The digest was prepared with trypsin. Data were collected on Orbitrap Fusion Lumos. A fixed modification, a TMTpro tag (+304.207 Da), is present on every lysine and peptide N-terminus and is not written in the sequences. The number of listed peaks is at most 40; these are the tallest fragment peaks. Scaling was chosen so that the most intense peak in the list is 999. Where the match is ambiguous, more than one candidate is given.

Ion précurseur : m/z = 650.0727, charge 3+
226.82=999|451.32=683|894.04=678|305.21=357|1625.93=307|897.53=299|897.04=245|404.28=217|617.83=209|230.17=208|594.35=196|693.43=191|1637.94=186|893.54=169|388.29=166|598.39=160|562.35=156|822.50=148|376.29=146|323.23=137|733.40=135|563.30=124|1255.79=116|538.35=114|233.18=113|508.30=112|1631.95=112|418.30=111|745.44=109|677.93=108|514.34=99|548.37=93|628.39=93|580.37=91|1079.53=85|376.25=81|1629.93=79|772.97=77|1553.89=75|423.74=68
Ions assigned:
451.32 → y1
514.34 → y4^2
1255.79 → y6
628.39 → y6^2
677.93 → y7^2
772.97 → y8^2
404.28 → b1
594.35 → b2
693.43 → b3
376.29 → a1
305.21 → intact tag
Proposed peptides:
  VW[Trp->Kynurenin]VVEGSKK, 90%
Molecular formula: C71[13C]21H153N15[15N]6O23 | Calculated monoisotopic mass: 1947.1975 Da | Mass error: -0.6 ppm | Backbone bonds with an ion: 5 of 8 | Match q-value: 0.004 | Observed mass: 1947.196 Da | Stretches of unproven order: V4-E5, G6-K8